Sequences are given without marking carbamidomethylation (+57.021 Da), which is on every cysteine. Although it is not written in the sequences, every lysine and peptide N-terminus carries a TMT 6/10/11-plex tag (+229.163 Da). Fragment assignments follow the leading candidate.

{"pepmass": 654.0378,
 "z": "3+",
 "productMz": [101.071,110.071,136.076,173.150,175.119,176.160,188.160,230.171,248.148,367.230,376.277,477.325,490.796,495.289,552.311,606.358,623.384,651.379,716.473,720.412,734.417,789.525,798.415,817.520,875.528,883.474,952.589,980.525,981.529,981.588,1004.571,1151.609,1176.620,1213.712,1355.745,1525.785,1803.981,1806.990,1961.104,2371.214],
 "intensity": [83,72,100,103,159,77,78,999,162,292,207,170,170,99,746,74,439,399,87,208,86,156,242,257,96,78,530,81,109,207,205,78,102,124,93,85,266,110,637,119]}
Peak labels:
  376.277 y1
  477.325 y2
  720.412 y4
  883.474 y5
  980.525 y6
  716.473 b2
  817.520 b3
  490.796 b4(2+)
  789.525 a3
  136.076 Imm-Y
  230.171 whole tag
Proposed peptide: EKTYPYNETK
Confidence in the match: 99%
Other candidates: -
PTMs: only the fixed ones | Formula: C81[13C]12H145N16[15N]3O26 | Calculated monoisotopic mass: 1959.0922 Da | Precursor error: -0.3 ppm | Cleavages seen: 7 of 9 | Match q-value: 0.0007 | Protein's organism: Homo sapiens | Precursor neutral mass: 1959.092 Da | Order not fixed by the main ion series: E1-K2, N7-E8

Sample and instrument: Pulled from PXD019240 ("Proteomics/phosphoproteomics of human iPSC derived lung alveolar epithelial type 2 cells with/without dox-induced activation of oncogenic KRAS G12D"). Sample: Homo sapiens. Conditions of this sample: strain: iPSC line with NKX2-1 GFP and SFTPC tdTomato reporters; material: iPSC-derived alveolar epithelial type 2 cells; genotype: doxycycline-inducible KRAS G12D in AAVS1; extract: whole proteome; tmt mix: doxycycline vs vehicle. Proteins were digested with trypsin. Mass spectrometer: Q Exactive HF-X. The software merged each recognised isotope cluster into one peak at charge 1.